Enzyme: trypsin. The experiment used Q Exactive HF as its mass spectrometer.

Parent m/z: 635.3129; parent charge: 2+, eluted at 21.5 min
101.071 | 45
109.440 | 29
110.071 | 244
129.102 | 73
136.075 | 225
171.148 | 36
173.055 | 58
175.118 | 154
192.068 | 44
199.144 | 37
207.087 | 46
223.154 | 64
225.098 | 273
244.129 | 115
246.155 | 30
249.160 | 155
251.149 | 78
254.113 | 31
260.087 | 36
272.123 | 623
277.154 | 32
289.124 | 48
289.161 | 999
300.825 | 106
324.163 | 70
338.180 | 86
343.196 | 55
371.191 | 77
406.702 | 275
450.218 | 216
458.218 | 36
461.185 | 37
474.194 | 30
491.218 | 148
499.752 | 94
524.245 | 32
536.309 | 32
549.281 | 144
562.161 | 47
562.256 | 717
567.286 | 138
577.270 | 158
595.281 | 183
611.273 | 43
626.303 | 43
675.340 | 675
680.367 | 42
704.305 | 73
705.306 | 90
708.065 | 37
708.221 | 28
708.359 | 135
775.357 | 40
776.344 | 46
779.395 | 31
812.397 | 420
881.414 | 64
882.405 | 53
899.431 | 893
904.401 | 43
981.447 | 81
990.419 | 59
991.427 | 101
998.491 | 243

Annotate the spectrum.
175.118 → y(1)
289.161 → y(2)
491.218 → y(4)
562.256 → y(5)
675.340 → y(6)
812.397 → y(7)
406.702 → y(7)++
899.431 → y(8)
450.218 → y(8)++
998.491 → y(9)
499.752 → y(9)++
549.281 → y(10)++
173.055 → b(2)
272.123 → b(3)
371.191 → b(4)
458.218 → b(5)
595.281 → b(6)
708.359 → b(7)
779.395 → b(8)
474.194 → y(4)-NH3
881.414 → y(8)-H2O
882.405 → y(8)-NH3
254.113 → b(3)-H2O
577.270 → b(6)-H2O
244.129 → a(3)
343.196 → a(4)
567.286 → a(6)
680.367 → a(7)
626.303 → prec-H2O++
171.148 → internal VV-CO
199.144 → internal VV
207.087 → internal SH-H2O
223.154 → internal HI-CO
225.098 → internal SH
251.149 → internal HI
324.163 → internal VSH
338.180 → internal SHI
110.071 → Imm-H

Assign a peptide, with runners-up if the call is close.
GDVVSHIASDNR
Posterior probability: 99%

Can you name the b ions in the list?
b2, b3, b4, b5, b6, b7 and b8.

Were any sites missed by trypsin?
None.

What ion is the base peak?
m/z 289.161 is labelled y(2), which refers to the last 2 residues (NR), charge 1+.

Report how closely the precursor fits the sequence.
Expected m/z 635.3127; deviation +0.3 ppm.